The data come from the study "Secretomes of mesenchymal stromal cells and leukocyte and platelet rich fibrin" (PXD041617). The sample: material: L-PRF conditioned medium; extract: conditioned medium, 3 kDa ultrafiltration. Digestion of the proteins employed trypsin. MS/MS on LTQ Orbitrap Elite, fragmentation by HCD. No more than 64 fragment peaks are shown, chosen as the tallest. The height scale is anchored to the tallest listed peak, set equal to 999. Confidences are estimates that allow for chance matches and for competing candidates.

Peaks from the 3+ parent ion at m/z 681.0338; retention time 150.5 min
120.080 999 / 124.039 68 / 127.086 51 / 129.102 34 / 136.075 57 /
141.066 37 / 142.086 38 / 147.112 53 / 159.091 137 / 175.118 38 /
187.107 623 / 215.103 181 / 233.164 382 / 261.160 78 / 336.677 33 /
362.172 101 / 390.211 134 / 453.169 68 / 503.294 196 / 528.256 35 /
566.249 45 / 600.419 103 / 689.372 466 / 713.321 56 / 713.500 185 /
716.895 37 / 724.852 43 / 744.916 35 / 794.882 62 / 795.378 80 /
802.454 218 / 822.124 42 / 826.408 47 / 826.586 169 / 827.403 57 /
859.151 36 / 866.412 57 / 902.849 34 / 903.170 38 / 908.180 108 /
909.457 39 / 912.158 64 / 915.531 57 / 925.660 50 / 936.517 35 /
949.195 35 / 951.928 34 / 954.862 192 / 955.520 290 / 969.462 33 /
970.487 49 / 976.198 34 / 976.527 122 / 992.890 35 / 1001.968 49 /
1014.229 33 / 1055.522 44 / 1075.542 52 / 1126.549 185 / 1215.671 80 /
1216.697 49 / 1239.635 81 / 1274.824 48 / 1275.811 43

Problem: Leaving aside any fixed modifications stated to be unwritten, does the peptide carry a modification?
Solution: None to report.

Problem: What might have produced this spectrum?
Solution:
1) FIDEAHITQALIWLSQR (prob. 0.99)

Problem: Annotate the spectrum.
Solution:
120.08	F immonium
159.09	W immonium
175.12	y1
233.16	a2
261.16	b2
336.68	y5-NH3++
390.21	y3
453.17	int(DEAH)
503.29	y4
528.26	b9++
689.37	y5
713.32	b6
802.45	y6
826.41	b7
909.46	b8-H2O
915.53	y7
1055.52	b9
1126.55	b10
1215.67	y10
1239.64	b11